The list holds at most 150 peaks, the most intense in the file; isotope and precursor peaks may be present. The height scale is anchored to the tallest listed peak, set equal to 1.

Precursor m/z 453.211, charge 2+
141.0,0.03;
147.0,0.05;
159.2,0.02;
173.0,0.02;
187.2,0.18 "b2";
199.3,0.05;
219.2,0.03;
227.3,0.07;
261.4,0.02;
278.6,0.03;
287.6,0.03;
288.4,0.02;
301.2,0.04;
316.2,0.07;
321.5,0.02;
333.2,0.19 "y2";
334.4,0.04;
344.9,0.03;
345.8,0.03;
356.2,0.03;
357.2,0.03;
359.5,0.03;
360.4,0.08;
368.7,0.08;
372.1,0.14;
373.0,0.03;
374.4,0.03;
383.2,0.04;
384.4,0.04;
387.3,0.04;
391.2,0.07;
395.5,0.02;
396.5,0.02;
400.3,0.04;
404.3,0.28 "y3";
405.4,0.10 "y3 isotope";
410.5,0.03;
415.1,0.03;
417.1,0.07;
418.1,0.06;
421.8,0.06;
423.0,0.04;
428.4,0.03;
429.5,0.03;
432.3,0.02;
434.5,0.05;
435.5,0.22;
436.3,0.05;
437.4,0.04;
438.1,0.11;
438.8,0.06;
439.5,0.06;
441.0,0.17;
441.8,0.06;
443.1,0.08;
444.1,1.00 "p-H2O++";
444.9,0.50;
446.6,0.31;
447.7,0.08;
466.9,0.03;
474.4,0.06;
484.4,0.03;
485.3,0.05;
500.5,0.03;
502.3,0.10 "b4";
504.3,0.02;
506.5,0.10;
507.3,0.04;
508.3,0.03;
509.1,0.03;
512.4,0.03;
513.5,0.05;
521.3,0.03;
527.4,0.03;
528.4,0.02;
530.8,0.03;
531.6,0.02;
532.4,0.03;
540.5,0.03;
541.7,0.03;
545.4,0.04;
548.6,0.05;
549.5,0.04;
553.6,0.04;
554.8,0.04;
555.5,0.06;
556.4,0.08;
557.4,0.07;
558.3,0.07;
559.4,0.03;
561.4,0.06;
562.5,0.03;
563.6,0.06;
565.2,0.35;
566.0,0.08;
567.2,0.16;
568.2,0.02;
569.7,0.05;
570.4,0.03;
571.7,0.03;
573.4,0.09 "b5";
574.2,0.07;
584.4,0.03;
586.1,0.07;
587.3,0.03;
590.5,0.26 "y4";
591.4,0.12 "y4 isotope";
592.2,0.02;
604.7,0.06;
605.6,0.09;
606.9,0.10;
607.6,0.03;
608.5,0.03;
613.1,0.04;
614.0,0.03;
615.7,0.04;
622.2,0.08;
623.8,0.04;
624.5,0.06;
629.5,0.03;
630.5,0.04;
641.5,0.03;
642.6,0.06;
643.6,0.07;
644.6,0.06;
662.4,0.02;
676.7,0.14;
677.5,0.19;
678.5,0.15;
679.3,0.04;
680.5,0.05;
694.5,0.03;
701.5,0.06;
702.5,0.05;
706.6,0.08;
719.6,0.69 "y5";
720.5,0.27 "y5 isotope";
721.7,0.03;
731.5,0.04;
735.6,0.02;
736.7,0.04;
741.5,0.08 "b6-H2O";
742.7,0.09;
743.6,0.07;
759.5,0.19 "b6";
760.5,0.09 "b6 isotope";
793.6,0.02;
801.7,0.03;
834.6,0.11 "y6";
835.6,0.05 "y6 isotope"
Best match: ADEWAWK
Probability correct: 0.99
Intensity explained: 33%
Backbone bonds with an ion: 6 of 6
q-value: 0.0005
Neutral mass: 904.407 Da

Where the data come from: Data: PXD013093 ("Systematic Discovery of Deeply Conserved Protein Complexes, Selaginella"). The sample originates from Selaginella moellendorffii. Conditions of this sample: run type: fraction series; material: green tissue; extract: native protein extract, size exclusion chromatography; fraction: SEC fraction 04. Digestion was done with trypsin. Tandem mass spectra were obtained on Orbitrap Fusion Lumos. Low-resolution MS/MS; allow 0.5 m/z on fragment masses.